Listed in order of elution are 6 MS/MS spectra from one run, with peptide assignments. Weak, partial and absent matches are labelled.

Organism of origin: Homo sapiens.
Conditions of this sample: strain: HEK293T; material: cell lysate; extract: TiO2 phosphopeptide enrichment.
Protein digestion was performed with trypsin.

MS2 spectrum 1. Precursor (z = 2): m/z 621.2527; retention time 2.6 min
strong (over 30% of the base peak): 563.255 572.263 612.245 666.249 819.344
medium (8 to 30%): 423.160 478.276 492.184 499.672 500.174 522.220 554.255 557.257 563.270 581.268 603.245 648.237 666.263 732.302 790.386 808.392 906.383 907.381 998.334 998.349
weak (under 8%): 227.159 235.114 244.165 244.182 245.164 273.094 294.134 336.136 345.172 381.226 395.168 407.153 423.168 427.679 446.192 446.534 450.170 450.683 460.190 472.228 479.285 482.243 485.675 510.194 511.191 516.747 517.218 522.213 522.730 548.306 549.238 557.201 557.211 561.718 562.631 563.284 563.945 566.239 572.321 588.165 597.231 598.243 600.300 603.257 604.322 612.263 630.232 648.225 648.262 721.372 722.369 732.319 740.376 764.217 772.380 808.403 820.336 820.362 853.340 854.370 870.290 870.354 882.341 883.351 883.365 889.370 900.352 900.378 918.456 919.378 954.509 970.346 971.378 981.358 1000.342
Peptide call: [Gln->pyro-Glu]-QSHSSSS[Phospho]PHPK
How sure: 95%
Molecular formula: C48H73N16O21P; Theoretical neutral mass: 1240.4874 Da; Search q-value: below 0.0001; Order not shown by the fragments: Q1-S2, P10-K11
Annotation: [(244.165, "y2"), (381.226, "y3"), (478.276, "y4"), (732.302, "y6"), (819.344, "y7"), (906.383, "y8"), (522.220, "y9^2"), (336.136, "b3"), (423.160, "b4"), (510.194, "b5"), (597.231, "b6"), (764.217, "b7"), (998.334, "b9"), (499.672, "b9^2"), (721.372, "y7-H3PO4"), (808.392, "y8-H3PO4"), (516.747, "y10-H3PO4^2"), (557.211, "y10-NH3^2"), (492.184, "b5-H2O"), (666.249, "b7-H3PO4"), (900.352, "b9-H3PO4"), (450.683, "b9-H3PO4^2"), (395.168, "a4"), (970.346, "a9"), (572.263, "parent-H3PO4^2"), (612.245, "parent-H2O^2"), (500.174, "b9^2 M+1")]

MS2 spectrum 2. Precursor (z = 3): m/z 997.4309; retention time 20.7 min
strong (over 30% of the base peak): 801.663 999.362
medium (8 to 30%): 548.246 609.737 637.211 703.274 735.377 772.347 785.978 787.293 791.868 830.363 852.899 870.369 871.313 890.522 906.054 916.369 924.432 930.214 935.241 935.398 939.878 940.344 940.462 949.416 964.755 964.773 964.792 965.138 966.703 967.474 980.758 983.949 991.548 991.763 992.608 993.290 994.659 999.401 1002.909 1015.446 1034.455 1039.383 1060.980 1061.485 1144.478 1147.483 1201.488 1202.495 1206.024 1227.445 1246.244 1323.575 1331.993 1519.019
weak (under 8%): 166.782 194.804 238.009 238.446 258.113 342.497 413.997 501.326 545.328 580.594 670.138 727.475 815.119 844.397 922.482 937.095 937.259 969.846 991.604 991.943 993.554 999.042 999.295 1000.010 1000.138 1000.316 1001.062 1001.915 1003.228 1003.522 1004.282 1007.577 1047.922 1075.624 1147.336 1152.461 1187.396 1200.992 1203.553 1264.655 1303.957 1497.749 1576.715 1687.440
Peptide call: no reliable match

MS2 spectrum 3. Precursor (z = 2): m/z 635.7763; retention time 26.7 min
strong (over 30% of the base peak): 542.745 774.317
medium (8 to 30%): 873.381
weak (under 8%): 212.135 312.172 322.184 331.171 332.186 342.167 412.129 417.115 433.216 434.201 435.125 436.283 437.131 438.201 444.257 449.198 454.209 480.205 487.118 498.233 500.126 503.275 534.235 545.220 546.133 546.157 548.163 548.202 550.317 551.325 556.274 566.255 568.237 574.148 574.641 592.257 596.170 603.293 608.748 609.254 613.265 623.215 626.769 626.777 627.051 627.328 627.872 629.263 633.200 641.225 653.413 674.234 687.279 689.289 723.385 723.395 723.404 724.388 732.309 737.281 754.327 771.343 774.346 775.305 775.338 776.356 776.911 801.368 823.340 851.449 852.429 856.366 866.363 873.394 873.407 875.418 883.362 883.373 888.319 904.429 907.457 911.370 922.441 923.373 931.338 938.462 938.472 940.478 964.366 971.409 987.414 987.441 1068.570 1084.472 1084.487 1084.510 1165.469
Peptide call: no reliable match

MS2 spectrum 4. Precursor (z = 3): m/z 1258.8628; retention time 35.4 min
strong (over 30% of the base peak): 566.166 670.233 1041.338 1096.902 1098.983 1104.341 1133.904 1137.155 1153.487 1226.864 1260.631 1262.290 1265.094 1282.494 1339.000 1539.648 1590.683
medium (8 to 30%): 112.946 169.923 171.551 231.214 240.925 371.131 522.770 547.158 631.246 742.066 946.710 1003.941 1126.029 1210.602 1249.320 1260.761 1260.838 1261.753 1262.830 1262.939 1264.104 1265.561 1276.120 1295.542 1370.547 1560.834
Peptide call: none found

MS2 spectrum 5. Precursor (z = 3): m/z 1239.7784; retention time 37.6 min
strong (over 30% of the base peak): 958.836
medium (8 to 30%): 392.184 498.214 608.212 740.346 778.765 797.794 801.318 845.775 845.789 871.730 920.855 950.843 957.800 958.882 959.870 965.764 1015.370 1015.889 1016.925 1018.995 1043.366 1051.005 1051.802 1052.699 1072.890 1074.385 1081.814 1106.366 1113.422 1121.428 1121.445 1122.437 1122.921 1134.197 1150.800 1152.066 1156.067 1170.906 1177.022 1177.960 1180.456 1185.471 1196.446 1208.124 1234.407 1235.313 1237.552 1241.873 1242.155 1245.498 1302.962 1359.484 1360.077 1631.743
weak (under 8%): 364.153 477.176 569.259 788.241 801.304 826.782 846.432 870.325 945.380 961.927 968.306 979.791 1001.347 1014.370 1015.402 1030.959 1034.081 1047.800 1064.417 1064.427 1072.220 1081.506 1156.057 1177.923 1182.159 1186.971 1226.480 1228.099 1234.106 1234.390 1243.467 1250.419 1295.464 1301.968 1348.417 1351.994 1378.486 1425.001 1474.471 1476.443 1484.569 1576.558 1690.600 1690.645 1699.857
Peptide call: FSEMM[Oxidation]NNMGGDEDVDLPEVDGADDDSQDS[Phospho]DDEK
How sure: 45%
Runners-up: FSEM[Oxidation]MNNMGGDEDVDLPEVDGADDDSQDS[Phospho]DDEK (25%); FSEMMNNM[Oxidation]GGDEDVDLPEVDGADDDSQDS[Phospho]DDEK (20%)
The fragments leave the site open.
Annotation for the leading candidate: [(788.241, "y6"), (1348.417, "y11"), (1476.443, "y13"), (1690.600, "y15"), (845.789, "y15^2"), (958.836, "y17^2"), (1015.370, "y18^2"), (1072.890, "y19^2"), (1122.437, "y20^2"), (1301.968, "y23^2"), (364.153, "b3"), (870.325, "b7"), (1001.347, "b8"), (1359.484, "b12"), (1474.471, "b13"), (1250.419, "y11-H3PO4"), (1378.486, "y13-H3PO4"), (1113.422, "y20-H2O^2"), (477.176, "b4-H2O"), (1234.106, "parent-NH3^3"), (569.259, "int. PEVDGA")]

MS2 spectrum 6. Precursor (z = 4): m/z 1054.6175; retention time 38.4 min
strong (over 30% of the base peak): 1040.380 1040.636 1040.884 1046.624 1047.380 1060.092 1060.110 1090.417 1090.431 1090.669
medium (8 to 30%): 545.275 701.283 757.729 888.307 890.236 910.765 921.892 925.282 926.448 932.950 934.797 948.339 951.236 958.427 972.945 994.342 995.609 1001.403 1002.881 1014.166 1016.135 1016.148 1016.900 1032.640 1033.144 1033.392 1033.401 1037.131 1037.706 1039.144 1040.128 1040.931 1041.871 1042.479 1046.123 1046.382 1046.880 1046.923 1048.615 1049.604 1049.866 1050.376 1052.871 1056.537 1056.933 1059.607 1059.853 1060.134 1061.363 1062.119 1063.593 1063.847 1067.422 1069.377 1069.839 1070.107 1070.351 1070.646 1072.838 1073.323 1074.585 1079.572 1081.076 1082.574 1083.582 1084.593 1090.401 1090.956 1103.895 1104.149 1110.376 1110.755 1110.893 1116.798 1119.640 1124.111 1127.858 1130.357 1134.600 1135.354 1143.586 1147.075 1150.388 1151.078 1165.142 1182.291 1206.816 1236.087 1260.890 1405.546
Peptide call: no confident match